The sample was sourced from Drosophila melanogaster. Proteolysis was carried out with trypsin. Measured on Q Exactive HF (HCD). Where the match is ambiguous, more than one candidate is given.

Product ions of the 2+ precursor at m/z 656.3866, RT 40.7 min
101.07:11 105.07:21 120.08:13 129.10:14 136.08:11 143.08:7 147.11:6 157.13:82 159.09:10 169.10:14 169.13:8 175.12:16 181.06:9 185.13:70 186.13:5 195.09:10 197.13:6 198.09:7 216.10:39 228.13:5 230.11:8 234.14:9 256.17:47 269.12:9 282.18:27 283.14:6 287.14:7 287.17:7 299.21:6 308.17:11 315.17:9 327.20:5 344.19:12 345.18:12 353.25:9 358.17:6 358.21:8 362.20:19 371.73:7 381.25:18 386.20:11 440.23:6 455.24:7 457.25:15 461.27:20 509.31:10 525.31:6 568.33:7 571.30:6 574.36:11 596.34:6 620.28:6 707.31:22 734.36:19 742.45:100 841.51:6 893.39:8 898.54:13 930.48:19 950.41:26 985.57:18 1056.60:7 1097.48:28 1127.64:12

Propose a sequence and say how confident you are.
#1 AIAASGVPALVQSK 0.99

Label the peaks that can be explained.
147.11 (y1), 234.14 (y2), 362.20 (y3), 461.27 (y4), 574.36 (y5), 742.45 (y7), 371.73 (y7²⁺), 841.51 (y8), 898.54 (y9), 985.57 (y10), 1056.60 (y11), 1127.64 (y12), 185.13 (b2), 256.17 (b3), 327.20 (b4), 129.10 (y1-H2O), 344.19 (y3-H2O), 345.18 (y3-NH3), 157.13 (a2), 299.21 (a4), 143.08 (int. AA), 169.10 (int. PA), 169.13 (int. VP-CO), 197.13 (int. VP), 198.09 (int. QS-H2O), 216.10 (int. QS), 228.13 (int. VQ), 230.11 (int. AAS), 282.18 (int. PAL), 315.17 (int. VQS), 381.25 (int. VPAL), 509.31 (int. PALVQ), 596.34 (int. PALVQS), 101.07 (Q immonium), 186.13 (b2 13C)

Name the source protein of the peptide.
Large ribosomal subunit protein uL4 (RpL4, P09180), residues 130 to 143 (other genes whose proteins hold it: 1).

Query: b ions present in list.
b2, b3 and b4.